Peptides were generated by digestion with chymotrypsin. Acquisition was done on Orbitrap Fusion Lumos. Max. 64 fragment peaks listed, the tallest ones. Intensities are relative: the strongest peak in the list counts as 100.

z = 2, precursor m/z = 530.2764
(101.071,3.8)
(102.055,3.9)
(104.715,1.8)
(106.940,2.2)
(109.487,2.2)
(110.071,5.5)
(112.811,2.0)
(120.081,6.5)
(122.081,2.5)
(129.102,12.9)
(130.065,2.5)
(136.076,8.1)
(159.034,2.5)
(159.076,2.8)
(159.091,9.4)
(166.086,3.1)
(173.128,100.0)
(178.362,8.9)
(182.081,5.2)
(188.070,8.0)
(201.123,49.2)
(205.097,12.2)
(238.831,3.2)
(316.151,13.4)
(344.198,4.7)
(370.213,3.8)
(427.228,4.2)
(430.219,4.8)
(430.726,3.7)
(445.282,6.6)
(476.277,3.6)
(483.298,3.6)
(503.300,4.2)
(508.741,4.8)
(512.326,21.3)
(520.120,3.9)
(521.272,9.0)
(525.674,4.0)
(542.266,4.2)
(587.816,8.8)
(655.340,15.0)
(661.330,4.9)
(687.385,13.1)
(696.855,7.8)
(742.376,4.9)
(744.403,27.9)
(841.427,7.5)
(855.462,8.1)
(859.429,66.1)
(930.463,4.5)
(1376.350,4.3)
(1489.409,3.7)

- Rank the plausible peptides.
  TVDGPSGKLW, 99%

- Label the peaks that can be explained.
  205.10 = y1, 503.30 = y4, 687.39 = y6, 344.20 = y6++, 744.40 = y7, 859.43 = y8, 430.22 = y8++, 201.12 = b2, 316.15 = b3, 742.38 = b8, 855.46 = b9, 841.43 = y8-H2O, 173.13 = a2, 521.27 = parent-H2O++, 159.09 = W immonium

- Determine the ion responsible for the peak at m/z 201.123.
  The peak at m/z 201.123 comes from b2, that is, the first 2 residues (TV), charge 1+.

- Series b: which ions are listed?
  b2, b3, b8 and b9.

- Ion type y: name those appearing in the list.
  y1, y4, y6, y7 and y8.

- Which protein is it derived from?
  Glyceraldehyde-3-phosphate dehydrogenase (GAPDH, P04406), residues 187 to 196.